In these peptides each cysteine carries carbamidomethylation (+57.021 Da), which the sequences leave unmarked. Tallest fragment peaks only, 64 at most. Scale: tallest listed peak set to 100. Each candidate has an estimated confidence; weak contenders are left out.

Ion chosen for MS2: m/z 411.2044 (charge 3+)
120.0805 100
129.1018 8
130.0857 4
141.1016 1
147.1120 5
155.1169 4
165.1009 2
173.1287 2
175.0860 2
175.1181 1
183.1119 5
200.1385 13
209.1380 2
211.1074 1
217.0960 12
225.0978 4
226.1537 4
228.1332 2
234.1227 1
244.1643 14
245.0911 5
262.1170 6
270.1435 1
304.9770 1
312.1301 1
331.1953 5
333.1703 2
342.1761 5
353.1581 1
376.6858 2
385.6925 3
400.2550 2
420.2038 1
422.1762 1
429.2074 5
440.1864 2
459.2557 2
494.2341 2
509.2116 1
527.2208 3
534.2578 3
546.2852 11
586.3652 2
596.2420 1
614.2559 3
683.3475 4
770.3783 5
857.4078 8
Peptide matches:
  FNLSSHSQSPK 99%
Modified residues: none | Molecular formula: C53H82N16O18 | Explained intensity: 81% | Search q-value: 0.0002 | From protein: Anaphase-promoting complex subunit 1 (Anapc1, P53995) | Neutral mass: 1230.591 Da
Explained peaks: 120.0805 [imm. F] | 129.1018 [y1-H2O] | 130.0857 [y1-NH3] | 147.1120 [y1] | 200.1385 [int NL-CO] | 225.0978 [int SH] | 226.1537 [y2-H2O] | 228.1332 [int NL] | 234.1227 [a2] | 244.1643 [y2] | 245.0911 [b2-NH3] | 262.1170 [b2] | 312.1301 [int SSH] | 331.1953 [y3] | 333.1703 [y6-H2O++] | 342.1761 [y6++] | 353.1581 [int HSQ] | 376.6858 [y7-H2O++] | 385.6925 [y7++] | 420.2038 [y8-H2O++] | 429.2074 [y8++] | 440.1864 [int SHSQ] | 459.2557 [y4] | 546.2852 [y5] | 683.3475 [y6] | 770.3783 [y7] | 857.4078 [y8]

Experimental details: The biological source of the sample is Mus musculus. The sample: material: male germ cells; fraction: fraction 4. Protein cleavage by trypsin. Instrument used: Q Exactive HF. Fragmentation used: HCD.